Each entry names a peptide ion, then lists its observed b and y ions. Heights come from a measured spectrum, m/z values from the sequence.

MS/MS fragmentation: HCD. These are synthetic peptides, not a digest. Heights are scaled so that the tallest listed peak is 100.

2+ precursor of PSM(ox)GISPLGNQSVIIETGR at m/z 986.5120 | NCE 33
175.1190	7	y1
185.0921	5	b2
232.1404	7	y2
332.1275	13	b3
333.1881	20	y3
389.1489	34	b4
462.2307	28	y4
502.2330	22	b5
575.3148	24	y5
589.2650	19	b6
686.3178	2	b7
688.3988	22	y6
692.3832	16	y13^2
735.8992	5	y14^2
787.4672	8	y7
799.4019	7	b8
856.4233	1	b9
874.4993	18	y8
1002.5579	15	y9
1116.6007	12	y10
1173.6222	46	y11
1286.7063	7	y12
1383.7590	100	y13
1470.7911	67	y14
1583.8751	3	y15
1640.8966	6	y16

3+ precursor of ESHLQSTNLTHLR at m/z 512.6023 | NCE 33
175.1190	25	y1
213.1346	19	y3^2
217.0819	5	b2
263.6584	17	y4^2
288.2030	21	y2
320.2005	9	y5^2
354.1408	22	b3
377.2219	7	y6^2
425.2619	57	y3
427.7458	3	y7^2
449.2067	11	b8^2
467.2249	10	b4
471.2618	6	y8^2
526.3096	100	y4
591.8331	6	y10^2
595.2834	16	b5
639.3937	29	y5
660.3625	5	y11^2
681.3441	6	b12^2
682.3155	8	b6
753.4366	27	y6
783.3632	5	b7
854.4843	6	y7
897.4061	12	b8
941.5163	11	y8
1010.4902	2	b9
1069.5748	3	y9

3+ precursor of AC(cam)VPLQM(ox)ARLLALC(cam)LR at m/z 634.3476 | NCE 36
175.1190	17	y1
232.0750	100	b2
331.1435	7	b3
448.2337	3	y3
543.3342	7	y9^2
632.3549	14	y5
680.8812	14	y11^2
737.4233	14	y12^2
745.4389	28	y6
785.9496	97	y13^2
835.4838	14	y14^2
858.5229	7	y7

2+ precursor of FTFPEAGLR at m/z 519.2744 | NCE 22
175.1190	1	y1
249.1234	39	b2
321.6821	24	y6^2
345.2245	2	y3
395.2163	95	y7^2
396.1918	6	b3
416.2616	4	y4
445.7402	2	y8^2
545.3042	4	y5
642.3569	100	y6
789.4254	39	y7
890.4730	5	y8

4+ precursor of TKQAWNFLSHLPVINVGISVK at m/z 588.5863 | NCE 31
147.1128	13	y1
230.1499	13	b2
246.1812	7	y2
301.6972	4	y6^2
308.1661	3	b5^2
333.2133	25	y3
358.2085	7	b3
365.1876	3	b6^2
415.2607	1	y8^2
429.2456	5	b4
438.7218	2	b7^2
446.2973	12	y4
503.3188	100	y5
508.2770	1	b13^3
513.3213	3	y10^2
602.3872	31	y6
607.3093	18	b10^2
615.3250	4	b5
663.8513	44	b11^2
712.3777	21	b12^2
716.4301	55	y7
729.3679	5	b6
761.9119	75	b13^2
811.9850	2	y15^2
818.4539	16	b14^2
829.5142	7	y8
875.4754	19	b15^2
989.5203	3	b8
1025.6354	12	y10
1213.6113	1	b10
1326.6953	9	b11